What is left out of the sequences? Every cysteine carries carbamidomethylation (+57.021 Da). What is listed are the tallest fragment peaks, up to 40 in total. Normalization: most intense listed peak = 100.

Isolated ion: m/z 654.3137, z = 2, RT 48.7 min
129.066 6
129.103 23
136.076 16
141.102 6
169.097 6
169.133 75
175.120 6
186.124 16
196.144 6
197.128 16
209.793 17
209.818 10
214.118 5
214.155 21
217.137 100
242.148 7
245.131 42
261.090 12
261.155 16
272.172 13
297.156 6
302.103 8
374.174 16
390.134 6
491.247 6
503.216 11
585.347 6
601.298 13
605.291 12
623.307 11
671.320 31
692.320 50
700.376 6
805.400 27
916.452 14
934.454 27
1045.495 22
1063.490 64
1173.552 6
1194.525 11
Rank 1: LMEELSNTENK (very high, 99%)
Mods: none; Elemental formula: C53H90N14O22S; Error: +4.1 ppm; Share of listed intensity explained: 55%; Backbone bonds with an ion: 8 of 10; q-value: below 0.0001; Organism: Liquorilactobacillus hordei; Precursor neutral mass: 1306.613 Da; Order not fixed by the main ion series: T8-E9, N10-K11
Assignments: a2+ = 217.137 | y9+ = 1063.490 | y6+ = 692.320 | b2+ = 245.131 | y7+ = 805.400 | y8+ = 934.454 | y1-H2O+ = 129.103 | y2+ = 261.155 | b3+ = 374.174 | y5+ = 605.291 | ME internal = 261.090 | b4+ = 503.216 | y10+ = 1194.525 | MEE internal = 390.134 | y4+ = 491.247

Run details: The sample: organism: Liquorilactobacillus hordei; strain: TMW 1.1822; material: whole culture cells; treatment: none (single culture); time: 10 hour; medium: water kefir medium. Cleaved with trypsin. The fragmentation method was HCD, and the measurements were made on Q Exactive HF.